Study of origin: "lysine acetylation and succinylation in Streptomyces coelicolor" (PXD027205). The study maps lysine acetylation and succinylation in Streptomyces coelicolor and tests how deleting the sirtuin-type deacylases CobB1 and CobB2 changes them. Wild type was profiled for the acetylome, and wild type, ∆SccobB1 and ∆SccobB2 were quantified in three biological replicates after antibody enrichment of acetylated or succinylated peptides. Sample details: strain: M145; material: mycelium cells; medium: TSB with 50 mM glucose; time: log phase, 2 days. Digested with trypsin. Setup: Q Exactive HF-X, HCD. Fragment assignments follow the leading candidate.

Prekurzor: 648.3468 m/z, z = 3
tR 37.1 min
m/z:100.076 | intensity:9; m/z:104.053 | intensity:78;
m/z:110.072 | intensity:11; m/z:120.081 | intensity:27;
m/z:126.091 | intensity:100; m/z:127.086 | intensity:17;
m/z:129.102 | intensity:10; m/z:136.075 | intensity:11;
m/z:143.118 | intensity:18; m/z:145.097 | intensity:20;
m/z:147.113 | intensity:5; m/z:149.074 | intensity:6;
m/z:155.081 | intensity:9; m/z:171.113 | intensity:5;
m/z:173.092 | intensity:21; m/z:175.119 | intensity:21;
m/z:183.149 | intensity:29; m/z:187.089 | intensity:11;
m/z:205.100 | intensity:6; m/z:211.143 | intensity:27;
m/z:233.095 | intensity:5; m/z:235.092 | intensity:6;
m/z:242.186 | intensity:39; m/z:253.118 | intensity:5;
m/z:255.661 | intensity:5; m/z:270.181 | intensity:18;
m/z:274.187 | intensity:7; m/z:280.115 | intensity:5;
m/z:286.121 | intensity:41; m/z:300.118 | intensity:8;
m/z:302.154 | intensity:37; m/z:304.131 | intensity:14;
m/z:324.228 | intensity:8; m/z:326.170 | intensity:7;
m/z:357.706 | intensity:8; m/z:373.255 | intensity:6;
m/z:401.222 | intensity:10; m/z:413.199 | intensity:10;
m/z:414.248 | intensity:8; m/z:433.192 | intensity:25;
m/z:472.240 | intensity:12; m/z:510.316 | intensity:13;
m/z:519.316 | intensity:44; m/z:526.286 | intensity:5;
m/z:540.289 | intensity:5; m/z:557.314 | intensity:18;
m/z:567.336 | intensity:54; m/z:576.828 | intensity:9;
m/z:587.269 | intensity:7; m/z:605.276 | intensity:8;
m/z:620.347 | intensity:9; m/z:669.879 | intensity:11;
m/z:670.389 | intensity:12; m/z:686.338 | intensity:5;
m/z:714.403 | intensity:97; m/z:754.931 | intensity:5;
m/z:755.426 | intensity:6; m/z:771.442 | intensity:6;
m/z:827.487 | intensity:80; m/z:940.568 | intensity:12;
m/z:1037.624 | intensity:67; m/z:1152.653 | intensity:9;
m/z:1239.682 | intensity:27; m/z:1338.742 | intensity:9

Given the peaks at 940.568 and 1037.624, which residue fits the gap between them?
Between the peaks lies a gap of 97.056, matching proline (P), for which the residue mass is 97.053.

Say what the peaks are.
104.053: immonium M, 110.072: immonium H, 120.081: immonium F, 126.091: immonium K(ac)-NH3, 143.118: immonium K(ac), 145.097: a2, 155.081: b2-H2O, 173.092: b2, 175.119: y1, 183.149: internal PI-CO, 205.100: internal TM-CO, 211.143: internal PI, 233.095: internal TM, 242.186: internal K(ac)V-CO, 255.661: y4 2+, 270.181: internal K(ac)V, 274.187: y2, 286.121: b3-H2O, 300.118: internal SDP, 302.154: internal MK(ac), 304.131: b3, 324.228: internal PII, 326.170: internal DPI, 357.706: y6 2+, 373.255: y3, 401.222: internal MK(ac)V, 414.248: y7 2+, 433.192: internal MMK(ac), 472.240: internal K(ac)VSD, 510.316: y4, 519.316: y9 2+, 567.336: y5, 576.828: y10 2+, 587.269: b5-H2O, 605.276: b5, 620.347: y11 2+, 669.879: y12 2+, 686.338: b6-H2O, 714.403: y6, 754.931: y13 2+, 755.426: y13 2+ M+1, 827.487: y7, 940.568: y8, 1037.624: y9, 1152.653: y10, 1239.682: y11, 1338.742: y12

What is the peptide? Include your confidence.
ATMMK(ac)VSDPIIFGHVVR
Match confidence: almost certain

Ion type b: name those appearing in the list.
b2, b3 and b5.

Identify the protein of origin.
Isocitrate dehydrogenase [NADP] (idh, Q9KZF3), residues 256 to 272.

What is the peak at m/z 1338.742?
Identity of m/z 1338.742: y12 - the last 12 residues (VSDPIIFGHVVR), charge 1+.